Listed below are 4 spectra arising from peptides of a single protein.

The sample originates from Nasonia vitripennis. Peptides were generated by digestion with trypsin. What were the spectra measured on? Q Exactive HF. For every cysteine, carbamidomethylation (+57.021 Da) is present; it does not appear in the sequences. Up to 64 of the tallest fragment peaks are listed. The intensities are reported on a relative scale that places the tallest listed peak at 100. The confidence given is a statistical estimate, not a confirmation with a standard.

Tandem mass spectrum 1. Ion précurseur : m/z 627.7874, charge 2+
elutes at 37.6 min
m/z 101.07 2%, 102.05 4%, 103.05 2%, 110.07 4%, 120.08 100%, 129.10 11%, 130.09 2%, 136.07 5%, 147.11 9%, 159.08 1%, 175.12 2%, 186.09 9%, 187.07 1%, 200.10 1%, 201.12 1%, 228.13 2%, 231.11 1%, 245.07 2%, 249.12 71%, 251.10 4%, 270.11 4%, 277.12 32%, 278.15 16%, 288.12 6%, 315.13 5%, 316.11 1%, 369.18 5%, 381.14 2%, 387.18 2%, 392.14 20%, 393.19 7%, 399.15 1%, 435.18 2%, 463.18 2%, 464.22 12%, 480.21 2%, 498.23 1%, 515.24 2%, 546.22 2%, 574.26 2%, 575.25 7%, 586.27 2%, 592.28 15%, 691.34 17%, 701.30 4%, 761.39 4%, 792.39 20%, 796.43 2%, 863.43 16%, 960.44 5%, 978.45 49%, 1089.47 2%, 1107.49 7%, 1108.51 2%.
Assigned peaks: 101.07 (imm Q); 102.05 (imm E); 120.08 (imm F); 129.10 (y1-H2O); 130.09 (y1-NH3); 147.11 (y1); 159.08 (DA-CO internal); 187.07 (DA internal); 200.10 (QA internal); 201.12 (TV internal); 228.13 (VQ internal); 245.07 (ED internal); 249.12 (a2); 270.11 (DAT-H2O internal); 277.12 (b2); 278.15 (y2); 288.12 (DAT internal); 315.13 (QAD internal); 316.11 (EDA internal); 387.18 (DATV internal); 392.14 (b3); 463.18 (b4); 464.22 (y4); 546.22 (b5-H2O); 574.26 (y5-H2O); 575.25 (y5-NH3); 592.28 (y5); 691.34 (y6); 792.39 (y7); 863.43 (y8); 960.44 (y9-H2O); 978.45 (y9); 1107.49 (y10)
Best match: FEDATVQADMK
Estimated confidence: 0.99

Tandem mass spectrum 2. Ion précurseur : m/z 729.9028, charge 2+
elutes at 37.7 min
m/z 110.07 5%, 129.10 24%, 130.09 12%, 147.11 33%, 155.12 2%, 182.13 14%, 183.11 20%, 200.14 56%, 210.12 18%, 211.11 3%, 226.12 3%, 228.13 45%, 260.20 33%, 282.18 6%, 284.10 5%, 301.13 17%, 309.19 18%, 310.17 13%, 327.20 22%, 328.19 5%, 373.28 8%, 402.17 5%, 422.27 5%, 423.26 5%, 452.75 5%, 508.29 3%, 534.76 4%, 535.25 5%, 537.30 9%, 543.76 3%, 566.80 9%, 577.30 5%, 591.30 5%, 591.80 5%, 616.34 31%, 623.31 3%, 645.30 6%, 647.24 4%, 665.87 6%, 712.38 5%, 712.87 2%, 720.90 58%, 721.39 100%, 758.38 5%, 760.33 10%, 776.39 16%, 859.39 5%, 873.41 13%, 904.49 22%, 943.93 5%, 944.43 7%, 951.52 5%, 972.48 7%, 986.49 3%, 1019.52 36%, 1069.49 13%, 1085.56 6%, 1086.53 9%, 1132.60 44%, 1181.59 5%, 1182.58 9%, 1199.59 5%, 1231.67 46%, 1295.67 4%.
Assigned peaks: 129.10 (y1-H2O); 130.09 (y1-NH3); 147.11 (y1); 200.14 (a2); 210.12 (b2-H2O); 211.11 (b2-NH3); 228.13 (b2); 260.20 (y2); 309.19 (b3-H2O); 310.17 (b3-NH3); 327.20 (b3); 328.19 (VLD internal); 373.28 (y3); 422.27 (b4-H2O); 423.26 (b4-NH3); 452.75 (y7²⁺); 534.76 (b9-H2O²⁺); 535.25 (b9-NH3²⁺); 537.30 (b5-H2O); 543.76 (b9²⁺); 566.80 (y9²⁺); 591.30 (b10-H2O²⁺); 591.80 (b10-NH3²⁺); 616.34 (y10²⁺); 665.87 (y11²⁺); 720.90 (prec-H2O²⁺); 721.39 (prec-NH3²⁺); 758.38 (y6-H2O); 776.39 (y6); 904.49 (y7); 1019.52 (y8); 1069.49 (b9-NH3); 1132.60 (y9); 1181.59 (b10-H2O); 1182.58 (b10-NH3); 1199.59 (b10); 1231.67 (y10); 1295.67 (b11-NH3)
Best match: QVVLDKCNEIIK
Estimated confidence: 0.99
Likely co-fragmented peptide: YHTSASGDEQCSLKDYIGR (3+, m/z 729.66): 301.13 (b2); 402.17 (b3); 508.29 (y4); 623.31 (y5); 951.52 (y8)

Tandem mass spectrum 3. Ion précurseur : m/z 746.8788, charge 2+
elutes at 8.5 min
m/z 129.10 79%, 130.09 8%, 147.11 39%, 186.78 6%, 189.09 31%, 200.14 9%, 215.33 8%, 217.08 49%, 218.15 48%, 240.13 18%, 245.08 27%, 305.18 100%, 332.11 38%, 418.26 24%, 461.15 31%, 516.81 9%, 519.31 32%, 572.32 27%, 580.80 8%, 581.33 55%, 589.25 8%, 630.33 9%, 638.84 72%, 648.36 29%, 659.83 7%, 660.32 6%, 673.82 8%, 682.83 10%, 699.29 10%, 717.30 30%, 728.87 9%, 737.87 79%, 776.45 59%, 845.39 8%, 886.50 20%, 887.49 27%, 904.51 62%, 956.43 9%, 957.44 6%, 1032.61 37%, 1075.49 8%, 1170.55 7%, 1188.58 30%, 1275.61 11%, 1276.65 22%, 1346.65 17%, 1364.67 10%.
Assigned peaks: 129.10 (y1-H2O); 130.09 (y1-NH3); 147.11 (y1); 189.09 (a2); 200.14 (y2-H2O); 217.08 (b2); 218.15 (y2); 245.08 (ED internal); 305.18 (y3); 332.11 (b3); 418.26 (y4); 461.15 (b4); 516.81 (y9²⁺); 519.31 (y5); 572.32 (y10-H2O²⁺); 581.33 (y10²⁺); 589.25 (b5); 630.33 (y11-NH3²⁺); 638.84 (y11²⁺); 648.36 (y6); 673.82 (b12²⁺); 699.29 (b6-H2O); 717.30 (b6); 737.87 (prec-H2O²⁺); 776.45 (y7); 845.39 (b7); 886.50 (y8-H2O); 887.49 (y8-NH3); 904.51 (y8); 956.43 (b8-H2O); 1032.61 (y9); 1075.49 (b9); 1170.55 (b10-H2O); 1188.58 (b10); 1275.61 (b11); 1346.65 (b12)
Best match: SEDEKQKETISAK
Estimated confidence: 0.99

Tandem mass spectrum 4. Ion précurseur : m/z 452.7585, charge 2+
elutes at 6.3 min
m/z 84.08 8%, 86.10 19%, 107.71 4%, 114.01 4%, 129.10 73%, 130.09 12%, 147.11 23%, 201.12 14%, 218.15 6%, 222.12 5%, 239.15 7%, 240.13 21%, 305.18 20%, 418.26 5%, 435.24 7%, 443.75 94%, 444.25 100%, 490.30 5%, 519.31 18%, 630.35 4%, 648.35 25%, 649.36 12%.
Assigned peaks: 84.08 (imm K-NH3); 86.10 (imm L/I); 129.10 (y1-H2O); 130.09 (y1-NH3); 147.11 (y1); 201.12 (y2-NH3); 218.15 (y2); 239.15 (b2-H2O); 240.13 (b2-NH3); 305.18 (y3); 418.26 (y4); 443.75 (prec-H2O²⁺); 444.25 (prec-NH3²⁺); 519.31 (y5); 630.35 (y6-H2O); 648.35 (y6)
Best match: QKETISAK
Estimated confidence: 0.99

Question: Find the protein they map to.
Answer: Heat shock 70 kDa protein cognate 4 (100114493, A0A7M6UWG2).

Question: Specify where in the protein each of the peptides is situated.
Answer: FEDATVQADMK (78-88), SEDEKQKETISAK (527-539), QKETISAK (532-539), QVVLDKCNEIIK (568-579).

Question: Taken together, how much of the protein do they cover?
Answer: Coverage 5% (36/655 residues).